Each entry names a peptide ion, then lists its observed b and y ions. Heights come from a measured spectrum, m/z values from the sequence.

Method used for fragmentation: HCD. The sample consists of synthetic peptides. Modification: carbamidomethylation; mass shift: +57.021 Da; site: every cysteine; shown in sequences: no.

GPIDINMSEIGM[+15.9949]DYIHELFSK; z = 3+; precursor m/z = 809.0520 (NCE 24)
BEGIN PEAKS
147.113  4 y1
155.081  58 b2
234.145  11 y2
268.166  25 b3
380.703  4 y6 2+
381.213  11 y3
383.193  45 b4
437.245  1 y7 2+
494.297  7 y4
496.277  31 b5
518.777  3 y8 2+
576.290  2 y9 2+
610.320  6 b6
623.340  7 y5
649.808  4 y10 2+
678.319  20 y11 2+
734.861  16 y12 2+
741.360  6 b7
760.399  18 y6
799.382  12 y13 2+
828.392  2 b8
842.898  49 y14 2+
873.483  6 y7
901.908  1 b16 2+
908.418  33 y15 2+
957.435  9 b9
965.440  98 y16 2+
966.429  47 b17 2+
1021.982  39 y17 2+
1022.971  26 b18 2+
1036.546  4 y8
1070.519  7 b10
1079.495  100 y18 2+
1096.506  1 b19 2+
1127.540  4 b11
1136.037  30 y19 2+
1140.022  1 b20 2+
1151.573  4 y9
1274.576  1 b12
1298.609  2 y10
1355.630  13 y11
1389.603  2 b13
1468.714  4 y12
1597.757  1 y13
1684.789  2 y14
1815.829  1 y15
END PEAKS

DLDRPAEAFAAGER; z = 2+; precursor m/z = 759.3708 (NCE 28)
BEGIN PEAKS
175.119  20 y1
229.118  6 b2
361.183  2 y3
361.185  2 y7 2+
432.220  2 y4
500.246  19 b4
503.257  1 y5
509.751  5 y10 2+
543.764  4 b10 2+
579.283  7 b11 2+
587.802  84 y11 2+
645.315  6 y12 2+
650.326  5 y6
701.857  100 y13 2+
721.363  17 y7
797.379  8 b7
850.405  4 y8
868.416  4 b8
921.442  2 y9
1015.484  5 b9
1018.495  49 y10
1086.521  8 b10
1157.559  11 b11
1214.580  2 b12
1343.623  14 b13
END PEAKS

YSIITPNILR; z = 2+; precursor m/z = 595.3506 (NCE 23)
BEGIN PEAKS
175.119  3 y1
251.103  46 b2
288.203  4 y2
306.695  3 y5 2+
357.219  8 y6 2+
364.187  46 b3
401.287  1 y3
413.761  3 y7 2+
470.303  38 y8 2+
477.271  30 b4
513.819  4 y9 2+
578.318  14 b5
612.383  80 y5
675.371  1 b6
713.430  100 y6
789.414  1 b7
826.515  71 y7
902.498  1 b8
939.599  18 y8
1015.582  1 b9
1026.631  8 y9
END PEAKS

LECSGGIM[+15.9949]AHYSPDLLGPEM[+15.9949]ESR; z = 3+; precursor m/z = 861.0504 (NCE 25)
BEGIN PEAKS
175.119  2 y1
243.134  72 b2
262.151  5 y2
382.666  23 y6 2+
391.194  2 y3
403.165  28 b3
411.177  25 y7 2+
467.719  11 y8 2+
490.197  5 b4
524.261  2 y9 2+
536.731  2 b10 2+
538.229  3 y4
547.218  2 b5
604.240  2 b6
618.263  2 b11 2+
630.300  15 y11 2+
661.779  6 b12 2+
667.272  2 y5
673.816  2 y12 2+
717.324  3 b7
755.348  1 y13 2+
764.324  37 y6
767.819  15 b14 2+
821.346  100 y7
823.878  3 y14 2+
824.361  23 b15 2+
859.396  5 y15 2+
880.903  10 b16 2+
909.413  5 b17 2+
932.914  12 y16 2+
934.430  25 y8
989.456  5 y17 2+
1017.967  10 y18 2+
1046.477  28 y19 2+
1089.993  37 y20 2+
1170.009  58 y21 2+
1234.530  6 y22 2+
1235.518  5 b11
1259.594  16 y11
1322.550  7 b12
1346.626  7 y12
1509.689  2 y13
1534.630  2 b14
1647.714  2 b15
END PEAKS

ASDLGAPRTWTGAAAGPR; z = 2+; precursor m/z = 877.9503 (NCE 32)
BEGIN PEAKS
159.076  1 b2
175.119  5 y1
272.172  2 y2
274.103  8 b3
329.193  2 y3
400.230  3 y4
444.209  4 b5
471.267  3 y5
515.246  2 b6
599.326  5 y7
607.302  2 b12 2+
620.831  8 y12 2+
642.820  1 b13 2+
656.349  2 y13 2+
684.860  3 y14 2+
700.374  5 y8
741.402  100 y15 2+
768.400  2 b8
798.916  4 y16 2+
842.432  1 y17 2+
869.448  23 b9
886.453  6 y9
987.501  10 y10
1213.596  1 b12
1284.633  1 b13
1355.670  5 b14
1426.707  4 b15
1483.729  4 b16
1580.782  2 b17
END PEAKS

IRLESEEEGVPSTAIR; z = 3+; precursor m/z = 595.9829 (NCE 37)
BEGIN PEAKS
175.119  9 y1
270.192  3 b2
288.203  2 y2
322.690  20 y6 2+
359.240  3 y3
364.701  1 b6 2+
383.277  1 b3
429.222  1 b7 2+
460.288  10 y4
493.743  1 b8 2+
512.319  7 b4
522.254  1 b9 2+
547.320  26 y5
599.351  4 b5
644.373  100 y6
728.394  12 b6
743.441  1 y7
800.462  6 y8
857.436  13 b7
929.505  1 y9
986.479  7 b8
1043.500  42 b9
1142.569  4 b10
END PEAKS